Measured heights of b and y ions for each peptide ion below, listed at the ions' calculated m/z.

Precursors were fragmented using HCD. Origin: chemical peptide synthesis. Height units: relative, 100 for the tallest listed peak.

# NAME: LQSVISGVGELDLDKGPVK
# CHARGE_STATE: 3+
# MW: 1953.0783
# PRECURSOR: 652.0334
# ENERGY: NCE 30
|mz|I(rel)|annotation|
|-----|-----|-----|
|147.113|24|y_1|
|242.150|11|b_2|
|329.182|41|b_3|
|400.255|12|y_4|
|428.250|55|b_4|
|492.790|3|y_9^2|
|528.350|14|y_5|
|541.334|4|b_5|
|557.311|3|y_10^2|
|585.822|24|y_11^2|
|635.356|9|y_12^2|
|643.377|11|y_6|
|663.867|33|y_13^2|
|707.383|100|y_14^2|
|756.461|10|y_7|
|763.925|73|y_15^2|
|813.459|39|y_16^2|
|856.975|9|y_17^2|
|871.488|15|y_8|
|921.004|4|y_18^2|
|984.572|14|y_9|
|1113.615|4|y_10|
|1170.636|26|y_11|
|1326.726|8|y_13|
|1413.758|11|y_14|
|1526.842|5|y_15|

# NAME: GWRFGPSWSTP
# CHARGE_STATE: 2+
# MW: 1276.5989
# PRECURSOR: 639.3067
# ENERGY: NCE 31
|mz|I(rel)|annotation|
|-----|-----|-----|
|116.071|100|y_1|
|217.118|33|y_2|
|244.108|4|b_2|
|394.696|1|b_7^2|
|400.209|13|b_3|
|487.735|6|b_8^2|
|490.230|1|y_4|
|517.756|1|y_9^2|
|531.251|5|b_9^2|
|547.278|5|b_4|
|581.775|3|b_10^2|
|604.299|10|b_5|
|674.314|1|y_6|
|701.352|2|b_6|
|788.384|24|b_7|
|974.463|35|b_8|
|1034.505|9|y_9|
|1061.495|21|b_9|
|1162.543|42|b_10|

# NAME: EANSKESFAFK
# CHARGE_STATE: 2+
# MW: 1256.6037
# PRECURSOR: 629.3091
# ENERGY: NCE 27
|mz|I(rel)|annotation|
|-----|-----|-----|
|147.113|100|y_1|
|201.087|14|b_2|
|294.181|76|y_2|
|315.130|14|b_3|
|365.218|16|y_3|
|472.248|15|y_8^2|
|529.269|77|y_9^2|
|564.788|81|y_10^2|
|599.319|39|y_5|
|728.361|59|y_6|
|856.456|37|y_7|
|893.400|11|b_8|
|943.488|46|y_8|
|964.437|39|b_9|
|1057.531|34|y_9|
|1111.505|30|b_10|
|1128.568|11|y_10|

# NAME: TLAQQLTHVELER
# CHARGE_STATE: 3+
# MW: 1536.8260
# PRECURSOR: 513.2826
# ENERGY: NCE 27
|mz|I(rel)|annotation|
|-----|-----|-----|
|175.119|4|y_1|
|215.139|24|b_2|
|286.176|3|b_3|
|391.711|2|y_6^2|
|417.246|2|y_3|
|442.235|5|y_7^2|
|447.246|13|b_8^2|
|498.777|5|y_8^2|
|546.288|2|y_4|
|562.807|6|y_9^2|
|617.843|6|b_11^2|
|626.836|12|y_10^2|
|645.357|6|y_5|
|662.354|100|y_11^2|
|682.364|3|b_12^2|
|718.896|5|y_12^2|
|782.416|4|y_6|
|883.463|4|y_7|
|996.547|2|y_8|

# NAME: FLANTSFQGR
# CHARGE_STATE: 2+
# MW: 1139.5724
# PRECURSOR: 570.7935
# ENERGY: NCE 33
|mz|I(rel)|annotation|
|-----|-----|-----|
|175.119|4|y_1|
|232.140|7|y_2|
|261.160|50|b_2|
|297.653|1|y_5^2|
|332.197|8|b_3|
|348.177|1|y_6^2|
|360.199|6|y_3|
|405.199|1|y_7^2|
|446.240|1|b_4|
|497.259|1|y_9^2|
|507.267|13|y_4|
|547.287|1|b_5|
|594.299|27|y_5|
|695.347|24|y_6|
|809.390|40|y_7|
|880.427|100|y_8|
|993.511|7|y_9|

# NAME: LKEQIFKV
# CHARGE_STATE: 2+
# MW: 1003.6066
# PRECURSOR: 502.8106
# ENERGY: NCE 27
|mz|I(rel)|annotation|
|-----|-----|-----|
|118.086|9|y_1|
|242.186|33|b_2|
|246.181|34|y_2|
|371.229|9|b_3|
|393.250|23|y_3|
|444.271|12|b_7^2|
|446.269|59|y_7^2|
|499.287|13|b_4|
|506.334|11|y_4|
|612.372|17|b_5|
|634.392|14|y_5|
|759.440|39|b_6|
|763.435|100|y_6|
|887.535|7|b_7|
|891.530|15|y_7|

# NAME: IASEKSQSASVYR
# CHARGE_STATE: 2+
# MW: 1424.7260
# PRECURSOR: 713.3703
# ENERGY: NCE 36
|mz|I(rel)|annotation|
|-----|-----|-----|
|175.119|8|y_1|
|185.128|17|b_2|
|272.160|7|b_3|
|338.182|7|y_2|
|513.272|11|y_9^2|
|524.283|9|y_4|
|621.310|9|y_11^2|
|656.828|8|y_12^2|
|682.352|30|y_6|
|810.410|26|y_7|
|897.442|100|y_8|
|1025.537|21|y_9|
|1241.612|19|y_11|